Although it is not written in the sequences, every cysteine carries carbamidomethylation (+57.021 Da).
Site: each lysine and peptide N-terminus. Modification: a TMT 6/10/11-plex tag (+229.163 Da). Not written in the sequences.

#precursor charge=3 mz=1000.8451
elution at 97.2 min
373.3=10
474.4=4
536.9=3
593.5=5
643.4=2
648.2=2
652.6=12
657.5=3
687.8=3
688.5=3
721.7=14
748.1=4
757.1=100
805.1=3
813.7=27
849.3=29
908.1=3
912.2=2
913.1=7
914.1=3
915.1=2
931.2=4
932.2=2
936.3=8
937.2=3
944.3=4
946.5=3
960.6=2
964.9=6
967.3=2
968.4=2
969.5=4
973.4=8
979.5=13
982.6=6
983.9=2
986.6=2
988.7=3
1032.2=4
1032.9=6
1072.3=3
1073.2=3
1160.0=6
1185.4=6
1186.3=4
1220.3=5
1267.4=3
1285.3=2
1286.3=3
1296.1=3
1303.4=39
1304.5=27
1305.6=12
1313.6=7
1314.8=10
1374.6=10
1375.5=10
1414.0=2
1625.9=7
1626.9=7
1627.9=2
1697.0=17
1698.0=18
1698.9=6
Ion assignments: 373.3 is y3, 474.4 is y4, 648.2 is y6, 652.6 is y13^2, 687.8 is y14^2, 721.7 is b10^2, 757.1 is b11^2, 813.7 is b12^2, 849.3 is y8, 908.1 is y18^2, 936.3 is y9, 937.2 is y9 isotope, 944.3 is b6, 1220.3 is b21^2, 1303.4 is y13, 1304.5 is y13 isotope, 1313.6 is b9, 1374.6 is y14, 1375.5 is y14 isotope, 1625.9 is b12, 1626.9 is b12 isotope, 1697.0 is b13, 1698.0 is b13 isotope
Ranking:
1. ISEEQQQLQQALAPAQASSNSSTPTR as its M+1 isotope (likely)
2. ISEEQQQLQQ(deam)ALAPAQASSNSSTPTR (unlikely)
Source protein: Golgin subfamily A member 4 (GOLGA4, Q13439)
Residues: 9-34
Observed mass: 2999.513 Da (M+1 peak)

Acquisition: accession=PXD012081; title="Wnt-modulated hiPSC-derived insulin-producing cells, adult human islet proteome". Sample source (organism): Homo sapiens. Experimental condition: run type: fraction series; material: hiPSC-derived pancreatic endocrine cells and adult pancreatic islets (mixed in TMT pool); extract: basic pH reversed-phase peptide fraction. Proteolytic enzyme: trypsin. Peptides were fragmented with CID and the spectra were recorded on Orbitrap Fusion. Fragment m/z values are accurate only to about 0.5.